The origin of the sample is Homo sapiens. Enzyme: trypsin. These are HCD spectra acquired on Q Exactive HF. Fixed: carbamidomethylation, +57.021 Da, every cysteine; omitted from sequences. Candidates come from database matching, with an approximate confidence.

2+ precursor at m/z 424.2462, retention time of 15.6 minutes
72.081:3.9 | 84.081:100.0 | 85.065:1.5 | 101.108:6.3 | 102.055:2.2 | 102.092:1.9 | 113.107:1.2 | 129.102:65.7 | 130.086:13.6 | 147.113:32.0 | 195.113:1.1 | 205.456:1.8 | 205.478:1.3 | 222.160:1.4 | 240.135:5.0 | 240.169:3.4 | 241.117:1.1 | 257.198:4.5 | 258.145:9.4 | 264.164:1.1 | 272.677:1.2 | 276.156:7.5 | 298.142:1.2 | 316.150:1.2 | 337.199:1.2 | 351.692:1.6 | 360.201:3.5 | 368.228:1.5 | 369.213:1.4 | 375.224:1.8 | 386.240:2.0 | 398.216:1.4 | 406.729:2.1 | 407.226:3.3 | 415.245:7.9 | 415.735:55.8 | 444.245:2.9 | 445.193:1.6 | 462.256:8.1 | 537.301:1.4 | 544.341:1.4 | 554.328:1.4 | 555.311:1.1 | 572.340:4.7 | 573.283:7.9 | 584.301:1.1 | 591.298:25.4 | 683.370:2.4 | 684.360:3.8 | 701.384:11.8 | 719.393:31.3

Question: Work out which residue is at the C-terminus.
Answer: Lysine, symbol K.

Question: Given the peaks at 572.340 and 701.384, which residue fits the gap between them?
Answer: With a residue mass of 129.043, glutamate (E) matches the gap of 129.044.

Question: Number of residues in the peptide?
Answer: Length: 7 residues.

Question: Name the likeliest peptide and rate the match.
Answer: KKESVEK 0.99

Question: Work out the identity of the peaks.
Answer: {"147.113": "y1", "276.156": "y2", "375.224": "y3", "462.256": "y4", "591.298": "y5", "719.393": "y6", "360.201": "y6²⁺", "257.198": "b2", "386.240": "b3", "572.340": "b5", "701.384": "b6", "129.102": "y1-H2O", "130.086": "y1-NH3", "258.145": "y2-H2O", "444.245": "y4-H2O", "573.283": "y5-H2O", "240.169": "b2-NH3", "368.228": "b3-H2O", "369.213": "b3-NH3", "554.328": "b5-H2O", "555.311": "b5-NH3", "683.370": "b6-H2O", "684.360": "b6-NH3", "101.108": "a1", "415.245": "parent-H2O²⁺", "415.735": "parent-NH3²⁺", "298.142": "ESV-H2O internal", "316.150": "ESV internal", "445.193": "ESVE internal", "72.081": "Imm-V", "84.081": "Imm-K-NH3", "102.055": "Imm-E"}

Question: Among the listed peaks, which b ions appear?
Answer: b2, b3, b5 and b6.